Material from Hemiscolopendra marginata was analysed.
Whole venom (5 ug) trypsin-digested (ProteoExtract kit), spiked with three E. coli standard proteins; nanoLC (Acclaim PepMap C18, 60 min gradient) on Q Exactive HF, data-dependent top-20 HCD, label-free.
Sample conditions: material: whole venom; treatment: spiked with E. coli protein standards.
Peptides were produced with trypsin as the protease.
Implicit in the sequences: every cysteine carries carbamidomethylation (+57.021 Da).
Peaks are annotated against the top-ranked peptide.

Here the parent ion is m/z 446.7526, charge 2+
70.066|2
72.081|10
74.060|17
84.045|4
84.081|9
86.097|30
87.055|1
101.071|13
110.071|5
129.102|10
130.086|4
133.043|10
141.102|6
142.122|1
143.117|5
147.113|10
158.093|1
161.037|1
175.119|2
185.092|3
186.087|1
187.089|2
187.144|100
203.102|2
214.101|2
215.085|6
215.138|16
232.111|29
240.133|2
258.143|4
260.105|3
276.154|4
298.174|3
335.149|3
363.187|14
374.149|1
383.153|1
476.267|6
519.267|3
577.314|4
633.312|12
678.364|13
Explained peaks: 147.11 is y1 +K; 276.15 is y2 +E; 363.19 is y3 +S; 476.27 is y4 +I; 577.31 is y5 +T; 678.36 is y6 +T; 215.14 is b2 +TL; 129.10 is y1-H2O; 130.09 is y1-NH3; 258.14 is y2-H2O; 298.17 is b3-H2O; 74.06 is a1; 187.14 is a2; 185.09 is internal TT-H2O; 203.10 is internal TT; 84.05 is imm(E-H2O); 84.08 is imm(K-NH3); 86.10 is imm(L/I)
Top hit: TLTTISEK (99%)
Theoretical neutral mass: 891.4913 Da; Explained intensity: 67%; Cleavages seen: 6 of 7; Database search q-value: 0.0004; Precursor neutral mass: 891.491 Da; Order not shown by the fragments: T1-L2